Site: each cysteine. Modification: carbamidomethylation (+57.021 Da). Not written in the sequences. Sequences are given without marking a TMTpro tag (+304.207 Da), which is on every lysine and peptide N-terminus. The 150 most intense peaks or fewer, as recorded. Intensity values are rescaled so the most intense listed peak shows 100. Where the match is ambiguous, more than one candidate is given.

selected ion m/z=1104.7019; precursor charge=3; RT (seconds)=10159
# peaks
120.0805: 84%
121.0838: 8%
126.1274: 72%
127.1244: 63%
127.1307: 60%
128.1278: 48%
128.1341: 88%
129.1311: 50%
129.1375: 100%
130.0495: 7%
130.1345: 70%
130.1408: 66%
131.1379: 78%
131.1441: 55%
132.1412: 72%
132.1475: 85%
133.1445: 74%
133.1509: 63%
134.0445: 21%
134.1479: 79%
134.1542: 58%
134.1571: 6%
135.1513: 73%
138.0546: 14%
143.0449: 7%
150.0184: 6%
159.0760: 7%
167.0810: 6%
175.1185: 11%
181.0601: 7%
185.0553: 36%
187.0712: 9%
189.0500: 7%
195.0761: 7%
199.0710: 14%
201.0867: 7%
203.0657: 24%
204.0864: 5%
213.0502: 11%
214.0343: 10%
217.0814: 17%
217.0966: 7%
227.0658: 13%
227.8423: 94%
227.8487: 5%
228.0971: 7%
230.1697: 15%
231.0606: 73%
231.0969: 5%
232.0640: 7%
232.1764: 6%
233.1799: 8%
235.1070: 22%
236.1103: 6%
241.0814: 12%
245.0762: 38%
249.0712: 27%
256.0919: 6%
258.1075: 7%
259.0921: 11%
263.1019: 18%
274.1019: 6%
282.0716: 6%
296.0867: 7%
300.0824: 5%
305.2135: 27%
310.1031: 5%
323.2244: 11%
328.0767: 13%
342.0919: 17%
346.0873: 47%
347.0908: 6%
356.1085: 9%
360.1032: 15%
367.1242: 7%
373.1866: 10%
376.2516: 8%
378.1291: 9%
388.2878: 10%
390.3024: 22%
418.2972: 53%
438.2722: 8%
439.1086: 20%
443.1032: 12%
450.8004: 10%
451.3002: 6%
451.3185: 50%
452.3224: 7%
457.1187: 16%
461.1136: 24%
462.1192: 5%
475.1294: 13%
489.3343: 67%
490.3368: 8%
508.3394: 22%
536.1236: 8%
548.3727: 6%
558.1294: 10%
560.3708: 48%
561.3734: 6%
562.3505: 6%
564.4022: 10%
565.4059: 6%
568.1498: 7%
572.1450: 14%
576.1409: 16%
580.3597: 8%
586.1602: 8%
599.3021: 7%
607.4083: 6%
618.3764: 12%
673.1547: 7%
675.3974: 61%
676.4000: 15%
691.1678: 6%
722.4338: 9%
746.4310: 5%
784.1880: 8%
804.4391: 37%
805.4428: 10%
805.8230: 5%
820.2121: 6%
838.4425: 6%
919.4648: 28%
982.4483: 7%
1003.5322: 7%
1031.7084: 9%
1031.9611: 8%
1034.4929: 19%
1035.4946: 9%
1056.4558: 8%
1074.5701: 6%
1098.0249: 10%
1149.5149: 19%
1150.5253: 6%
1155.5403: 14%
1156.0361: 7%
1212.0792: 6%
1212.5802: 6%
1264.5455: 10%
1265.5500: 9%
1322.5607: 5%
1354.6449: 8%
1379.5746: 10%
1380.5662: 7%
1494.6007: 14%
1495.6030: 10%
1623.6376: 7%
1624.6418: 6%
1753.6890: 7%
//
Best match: LAADEDDDDDDEEDDDEDDDDDDFDD (confidence 99%)
Modifications: only the fixed ones; Intensity explained: 67%; Backbone bonds with an ion: 13 of 25; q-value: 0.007; Neutral mass: 3311.084 Da; Peptide ends: one end was not made by the enzyme; Stretches of unproven order: E13-F24
Ions assigned:
129.14: reporter ion
128.13: reporter ion
132.15: reporter ion
120.08: imm(F)
134.15: reporter ion
131.14: reporter ion
133.14: reporter ion
135.15: reporter ion
231.06: y2-H2O
132.14: reporter ion
126.13: reporter ion
130.13: reporter ion
489.33: b2
130.14: reporter ion
127.12: reporter ion
133.15: reporter ion
675.40: b4
127.13: reporter ion
134.15: reporter ion
131.14: reporter ion
418.30: b1
129.13: reporter ion
128.13: reporter ion
560.37: b3
346.09: internal-DDD
804.44: b5
919.46: b6
305.21: whole tag
249.07: y2
461.11: internal-DDDD
390.30: a1
1149.51: b8
1034.49: b7
342.09: internal-DED-H2O
360.10: internal-DED
676.40: b4 13C
1494.60: b11
475.13: internal-DEDD
1264.55: b9
805.44: b5 13C
1379.57: b10
1495.60: b11 13C
1035.49: b7 13C
1265.55: b9 13C
378.13: y3-H2O
490.34: b2 13C
121.08: imm(F) 13C
232.06: y2-H2O 13C
258.11: internal-AAD
1623.64: b12
1380.57: b10 13C
1150.53: b8 13C
561.37: b3 13C
347.09: internal-DDD 13C
1624.64: b12 13C
134.16: reporter ion
462.12: internal-DDDD 13C

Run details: This one is from Homo sapiens. Cell pellets lysed in guanidine HCl, reduced, alkylated, LysC/trypsin digested, TMTpro 18-plex labelled and pooled; TiO2 phosphopeptide enrichment with flow-through kept; high-pH reversed-phase fractionation; Orbitrap LC-MS/MS with HCD MS2. Sample conditions: method: TMTpro 18-plex, Orbitrap HCD MS2. The digestion used trypsin. Fragmentation type: HCD.